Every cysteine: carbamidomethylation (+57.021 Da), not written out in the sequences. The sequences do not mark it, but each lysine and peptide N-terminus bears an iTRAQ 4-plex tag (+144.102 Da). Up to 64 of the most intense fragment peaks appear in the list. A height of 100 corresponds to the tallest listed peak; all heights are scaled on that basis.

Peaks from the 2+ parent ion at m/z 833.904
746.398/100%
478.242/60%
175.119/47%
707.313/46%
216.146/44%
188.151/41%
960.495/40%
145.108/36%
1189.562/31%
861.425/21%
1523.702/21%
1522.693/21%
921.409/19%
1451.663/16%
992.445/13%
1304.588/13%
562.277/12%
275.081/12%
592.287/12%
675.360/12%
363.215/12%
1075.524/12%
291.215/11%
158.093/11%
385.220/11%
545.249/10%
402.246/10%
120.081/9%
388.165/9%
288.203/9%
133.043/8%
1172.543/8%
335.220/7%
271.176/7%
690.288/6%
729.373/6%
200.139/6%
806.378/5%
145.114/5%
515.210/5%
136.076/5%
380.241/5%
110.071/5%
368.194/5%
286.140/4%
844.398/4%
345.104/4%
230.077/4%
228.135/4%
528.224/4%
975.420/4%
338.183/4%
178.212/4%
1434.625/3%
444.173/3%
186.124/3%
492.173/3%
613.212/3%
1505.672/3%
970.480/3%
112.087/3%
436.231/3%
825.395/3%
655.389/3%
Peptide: AFDNDVDALCNLR (very high, 99%)
PTMs: only the fixed ones; Calculated mass: 1665.7903 Da; Intensity explained: 87%; Backbone bonds with an ion: 12 of 12; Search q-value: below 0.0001; Source protein: Propionyl-CoA carboxylase beta chain, mitochondrial (Pccb, Q99MN9); Position in protein: 262-274; Protein's organism: Mus musculus; Order taken from the database: none
Assigned peaks: 175.119 y1+, 288.203 y2+, 402.246 y3+, 562.277 y4+, 675.360 y5+, 746.398 y6+, 861.425 y7+, 960.495 y8+, 1075.524 y9+, 1189.562 y10+, 1304.588 y11+, 1451.663 y12+, 216.146 b1+, 363.215 b2+, 478.242 b3+, 592.287 b4+, 707.313 b5+, 806.378 b6+, 921.409 b7+, 992.445 b8+, 158.093 y1-NH3+, 271.176 y2-NH3+, 385.220 y3-NH3+, 545.249 y4-NH3+, 729.373 y6-NH3+, 844.398 y7-NH3+, 1172.543 y10-NH3+, 1434.625 y12-NH3+, 690.288 b5-NH3+, 975.420 b8-NH3+, 188.151 a1+, 335.220 a2+, 825.395 parent-NH3++, 200.139 internal NL-CO, 228.135 internal NL, 230.077 internal DN, 275.081 internal CN, 286.140 internal VDA, 345.104 internal DND, 388.165 internal LCN, 444.173 internal DNDV, 492.173 internal FDND, 112.087 immonium R-NH3, 120.081 immonium F, 133.043 immonium C(cam), 145.108 cleaved tag

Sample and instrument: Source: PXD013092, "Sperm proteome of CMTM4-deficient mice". Derived from Mus musculus. Recorded for this sample: material: sperm; itraq mix: Cmtm4 knockout and wild type. Digestion was done with trypsin. Instrument | Q Exactive.